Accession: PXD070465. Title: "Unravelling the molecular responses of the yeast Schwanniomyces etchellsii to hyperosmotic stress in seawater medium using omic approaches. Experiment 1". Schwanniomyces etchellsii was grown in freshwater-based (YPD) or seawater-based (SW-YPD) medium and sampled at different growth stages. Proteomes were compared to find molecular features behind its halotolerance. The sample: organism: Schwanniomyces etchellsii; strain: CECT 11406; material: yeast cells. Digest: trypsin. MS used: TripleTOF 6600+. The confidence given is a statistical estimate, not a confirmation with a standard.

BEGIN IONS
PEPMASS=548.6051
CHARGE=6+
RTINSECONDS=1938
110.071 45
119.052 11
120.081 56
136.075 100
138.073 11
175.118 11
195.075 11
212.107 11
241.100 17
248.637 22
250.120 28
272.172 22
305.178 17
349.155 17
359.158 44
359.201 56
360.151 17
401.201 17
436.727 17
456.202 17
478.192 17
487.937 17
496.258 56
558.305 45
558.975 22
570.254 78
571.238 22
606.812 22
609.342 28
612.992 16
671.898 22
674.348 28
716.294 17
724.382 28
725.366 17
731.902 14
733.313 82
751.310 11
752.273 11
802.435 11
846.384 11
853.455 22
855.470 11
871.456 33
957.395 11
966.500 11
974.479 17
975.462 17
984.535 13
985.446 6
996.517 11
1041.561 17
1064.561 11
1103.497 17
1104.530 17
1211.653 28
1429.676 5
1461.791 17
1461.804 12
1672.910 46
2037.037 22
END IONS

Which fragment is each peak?
  175.118 y_1 +R
  272.172 y_2 +P
  359.201 y_3 +S
  496.258 y_4 +H
  248.637 y_4^2
  609.342 y_5 +I
  305.178 y_5^2
  724.382 y_6 +D
  871.456 y_7 +F
  984.535 y_8 +L
  1041.561 y_9 +G
  1211.653 y_11 +GL
  1461.791 y_13 +HI
  487.937 y_13^3
  1672.910 y_15 +PN
  558.305 y_15^3
  2037.037 y_18 +SNY
  359.158 b_3 +KDD
  456.202 b_4 +P
  570.254 b_5 +N
  733.313 b_6 +Y
  846.384 b_7 +I
  1103.497 b_9 +QE
  966.500 y_8-H2O
  716.294 b_6-NH3
  478.192 internal EFSN
  110.071 imm(H)
  120.081 imm(F)
  136.075 imm(Y)

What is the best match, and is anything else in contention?
KDDPNYIQEFSNYPNHIGLGLFDIHSPR (very strong)

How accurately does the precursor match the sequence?
From the calculated m/z, 548.6047, an error of +0.8 ppm follows.